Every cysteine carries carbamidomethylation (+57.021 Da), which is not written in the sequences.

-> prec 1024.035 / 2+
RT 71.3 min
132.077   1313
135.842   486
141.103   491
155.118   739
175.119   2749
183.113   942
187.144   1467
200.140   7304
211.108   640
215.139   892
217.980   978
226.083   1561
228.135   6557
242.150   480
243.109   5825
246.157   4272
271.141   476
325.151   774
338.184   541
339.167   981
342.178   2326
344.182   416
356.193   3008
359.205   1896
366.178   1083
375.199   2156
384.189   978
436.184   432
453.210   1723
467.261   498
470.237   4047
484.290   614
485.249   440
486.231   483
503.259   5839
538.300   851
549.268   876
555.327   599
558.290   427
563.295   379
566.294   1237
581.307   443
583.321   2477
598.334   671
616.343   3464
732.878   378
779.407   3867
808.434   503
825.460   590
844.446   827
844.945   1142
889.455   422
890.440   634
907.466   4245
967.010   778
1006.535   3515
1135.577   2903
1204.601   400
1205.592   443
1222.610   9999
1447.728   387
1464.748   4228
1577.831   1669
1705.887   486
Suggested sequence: NINQLK(gg)SEVQYIQEAR
Confidence: almost certain
Modified residues: a diglycine remnant of ubiquitin on K6
Chemical formula: C87H143N27O30
Monoisotopic mass: 2046.0494 Da
Bonds covered: 15 of 15
Protein match: Tuftelin (TUFT1, Q9NNX1)
Residues: 95-110
Taxon: Homo sapiens
Annotation: 175.12 (y1); 246.16 (y2); 375.20 (y3); 503.26 (y4); 616.34 (y5); 779.41 (y6); 907.47 (y7); 1006.54 (y8); 1135.58 (y9); 1222.61 (y10); 1464.75 (y11); 732.88 (y11 2+); 1577.83 (y12); 1705.89 (y13); 967.01 (y15 2+); 228.14 (b2); 342.18 (b3); 470.24 (b4); 583.32 (b5); 825.46 (b6); 485.25 (y4-H2O); 486.23 (y4-NH3); 598.33 (y5-H2O); 889.46 (y7-H2O); 890.44 (y7-NH3); 1204.60 (y10-H2O); 1205.59 (y10-NH3); 1447.73 (y11-NH3); 844.45 (y13-H2O 2+); 211.11 (b2-NH3); 325.15 (b3-NH3); 453.21 (b4-NH3); 566.29 (b5-NH3); 808.43 (b6-NH3); 200.14 (a2); 555.33 (a5); 242.15 (internal-QL); 243.11 (internal-NQ); 356.19 (internal-INQ); 484.29 (internal-QLK(gg)); 558.29 (internal-K(gg)SEV); 844.95 (y13-H2O 2+ 13C)

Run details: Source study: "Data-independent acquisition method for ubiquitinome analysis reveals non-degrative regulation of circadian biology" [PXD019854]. The sample derives from Homo sapiens. Sample details: strain: U2OS; material: cells; treatment: MG132 (proteasome inhibitor); dose: 10 µM; time: 4 h; medium: DMEM with 10% fetal bovine serum; extract: diGly (K-ε-GG) antibody enrichment; fraction: pool P1. For digestion, trypsin was used. Instrument = Q Exactive; fragmentation = HCD.